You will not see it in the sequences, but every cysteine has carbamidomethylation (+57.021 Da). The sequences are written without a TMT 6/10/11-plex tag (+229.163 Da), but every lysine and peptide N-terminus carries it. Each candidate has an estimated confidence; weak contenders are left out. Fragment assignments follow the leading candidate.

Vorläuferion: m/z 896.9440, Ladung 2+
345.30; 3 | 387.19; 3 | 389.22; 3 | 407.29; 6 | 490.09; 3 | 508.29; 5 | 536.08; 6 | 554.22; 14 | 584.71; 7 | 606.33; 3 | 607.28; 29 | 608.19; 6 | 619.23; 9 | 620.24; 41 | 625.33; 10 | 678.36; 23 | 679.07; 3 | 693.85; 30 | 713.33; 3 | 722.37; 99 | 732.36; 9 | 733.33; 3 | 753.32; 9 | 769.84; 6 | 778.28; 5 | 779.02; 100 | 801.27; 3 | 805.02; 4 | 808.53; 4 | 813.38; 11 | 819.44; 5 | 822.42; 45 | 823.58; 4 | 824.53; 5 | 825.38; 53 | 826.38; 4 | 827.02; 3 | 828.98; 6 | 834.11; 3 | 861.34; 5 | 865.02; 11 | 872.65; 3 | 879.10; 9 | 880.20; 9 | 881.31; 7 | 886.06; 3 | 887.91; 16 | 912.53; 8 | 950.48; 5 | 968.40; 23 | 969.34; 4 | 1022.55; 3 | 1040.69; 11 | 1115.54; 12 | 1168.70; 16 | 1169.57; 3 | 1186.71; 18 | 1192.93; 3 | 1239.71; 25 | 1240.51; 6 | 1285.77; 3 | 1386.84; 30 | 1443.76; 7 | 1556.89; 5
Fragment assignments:
b(1) 345.30
y(4)-H2O 389.22
y(4) 407.29
b(2) 508.29
y(5) 554.22
b(3) 607.28
b(3) 13C 608.19
y(6) 625.33
b(4) 678.36
y(7) 753.32
b(5) 825.38
b(5) 13C 826.38
precursor-H2O^2 887.91
b(6) 912.53
y(9)-H2O 950.48
y(9) 968.40
y(9) 13C 969.34
b(7)-H2O 1022.55
b(7) 1040.69
y(10) 1115.54
b(8) 1168.70
y(11) 1186.71
b(9) 1239.71
b(9) 13C 1240.51
y(12) 1285.77
b(10) 1386.84
b(11) 1443.76
b(12) 1556.89
Peptide candidates:
1. DYVAFSQQAFGLSM | 0.99
Calculated monoisotopic mass: 1791.8705 Da; Mass error: +1.7 ppm; Specificity: one end was not made by the enzyme

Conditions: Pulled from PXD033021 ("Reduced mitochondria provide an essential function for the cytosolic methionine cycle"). Material from Paratrimastix pyriformis was analysed. Conditions of this sample: material: cells; tmt channels: differential centrifugation subcellular fractions (LOPIT). Digest: trypsin. Mass spectrometer: Orbitrap Fusion. Fragmentation method: CID. MS2 resolution: low (0.5 m/z tolerance).